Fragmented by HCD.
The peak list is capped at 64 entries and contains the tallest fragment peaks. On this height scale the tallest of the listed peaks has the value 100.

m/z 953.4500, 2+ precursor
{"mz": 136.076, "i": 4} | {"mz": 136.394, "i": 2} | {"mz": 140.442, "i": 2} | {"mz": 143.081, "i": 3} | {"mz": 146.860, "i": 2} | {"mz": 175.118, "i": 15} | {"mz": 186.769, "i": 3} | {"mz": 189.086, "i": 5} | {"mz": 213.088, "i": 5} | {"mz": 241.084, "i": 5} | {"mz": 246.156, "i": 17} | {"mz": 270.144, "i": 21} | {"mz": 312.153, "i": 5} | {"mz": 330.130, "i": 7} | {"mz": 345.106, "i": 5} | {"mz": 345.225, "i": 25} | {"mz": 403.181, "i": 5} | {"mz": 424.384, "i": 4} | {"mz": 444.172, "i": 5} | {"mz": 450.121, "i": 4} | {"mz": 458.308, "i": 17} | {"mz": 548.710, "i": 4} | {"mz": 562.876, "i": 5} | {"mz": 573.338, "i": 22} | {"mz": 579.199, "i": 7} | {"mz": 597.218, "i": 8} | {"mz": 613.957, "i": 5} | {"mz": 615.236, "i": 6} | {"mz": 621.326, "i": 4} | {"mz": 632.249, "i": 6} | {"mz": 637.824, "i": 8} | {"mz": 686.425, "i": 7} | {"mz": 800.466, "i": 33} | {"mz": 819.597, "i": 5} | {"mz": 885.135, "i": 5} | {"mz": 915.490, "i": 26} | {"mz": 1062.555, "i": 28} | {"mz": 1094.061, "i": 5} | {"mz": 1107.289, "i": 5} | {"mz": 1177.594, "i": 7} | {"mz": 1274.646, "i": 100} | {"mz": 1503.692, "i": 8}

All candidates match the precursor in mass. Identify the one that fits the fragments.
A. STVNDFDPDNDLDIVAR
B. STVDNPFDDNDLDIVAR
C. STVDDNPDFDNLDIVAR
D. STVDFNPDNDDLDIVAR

Pick C, STVDDNPDFDNLDIVAR. A count of matched b and y ions gives 8 for A, 10 for B, 16 for C and 9 for D.

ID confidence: 0.99
Matched peaks: y(1) 175.118; b(2) 189.086; internal PD 213.088; y(2) 246.156; b(3)-H2O 270.144; internal VDD 330.130; internal DDN 345.106; y(3) 345.225; b(4) 403.181; internal VDDN 444.172; y(4) 458.308; y(5) 573.338; b(6)-NH3 615.236; b(6) 632.249; y(11)^2 637.824; y(6) 686.425; y(7) 800.466; y(8) 915.490; y(9) 1062.555; y(10) 1177.594; y(11) 1274.646; y(13) 1503.692